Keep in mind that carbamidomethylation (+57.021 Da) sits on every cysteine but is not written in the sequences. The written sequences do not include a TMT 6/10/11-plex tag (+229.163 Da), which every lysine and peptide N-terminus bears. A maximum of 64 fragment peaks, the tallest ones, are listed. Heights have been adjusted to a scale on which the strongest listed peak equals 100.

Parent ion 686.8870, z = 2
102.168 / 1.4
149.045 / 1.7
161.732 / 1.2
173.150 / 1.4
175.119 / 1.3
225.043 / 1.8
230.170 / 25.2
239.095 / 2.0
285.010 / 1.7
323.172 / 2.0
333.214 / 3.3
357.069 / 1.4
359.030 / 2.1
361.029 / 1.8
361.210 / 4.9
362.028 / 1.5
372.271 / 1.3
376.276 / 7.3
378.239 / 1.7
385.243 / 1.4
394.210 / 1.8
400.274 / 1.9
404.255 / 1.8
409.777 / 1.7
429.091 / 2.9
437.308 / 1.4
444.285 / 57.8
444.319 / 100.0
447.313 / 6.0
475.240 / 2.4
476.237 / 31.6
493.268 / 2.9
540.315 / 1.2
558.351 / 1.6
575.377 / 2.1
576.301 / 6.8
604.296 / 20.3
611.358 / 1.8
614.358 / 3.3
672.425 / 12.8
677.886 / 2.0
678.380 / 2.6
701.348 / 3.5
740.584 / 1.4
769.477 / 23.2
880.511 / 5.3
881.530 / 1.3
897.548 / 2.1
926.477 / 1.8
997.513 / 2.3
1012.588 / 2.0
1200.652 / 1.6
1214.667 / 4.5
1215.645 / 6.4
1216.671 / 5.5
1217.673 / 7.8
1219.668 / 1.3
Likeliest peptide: MDQPPQAK, high, 99%
Modifications: only the fixed ones
Molecular formula: C54[13C]8H103N13[15N]2O17S
Explained intensity: 40%
Bond coverage: 7 of 7
Source protein: Heat shock 70 kDa protein 4 (Hspa4, O88600)
Residues: 561-568
Species: Rattus norvegicus
Assignments:
* 476.237 = b2
* 230.170 = tag ion
* 769.477 = y5
* 604.296 = b3
* 672.425 = y4
* 376.276 = y1
* 576.301 = a3
* 447.313 = y2
* 880.511 = y6-NH3
* 361.210 = b1
* 701.348 = b4
* 333.214 = a1
* 575.377 = y3
* 677.886 = p-H2O++
* 323.172 = int. QPP
* 394.210 = int. PPQA
* 385.243 = y5++

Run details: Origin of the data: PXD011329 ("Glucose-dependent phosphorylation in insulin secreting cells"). Origin (species): Rattus norvegicus. Sample conditions: strain: INS-1E; material: cell lysate; medium: Krebs-Ringer bicarbonate HEPES buffer; multiplexed conditions: high glucose 16.7 mM and low glucose 2.5 mM at 5, 30 and 60 min. Digest: trypsin. Acquisition instrument: LTQ Orbitrap Elite.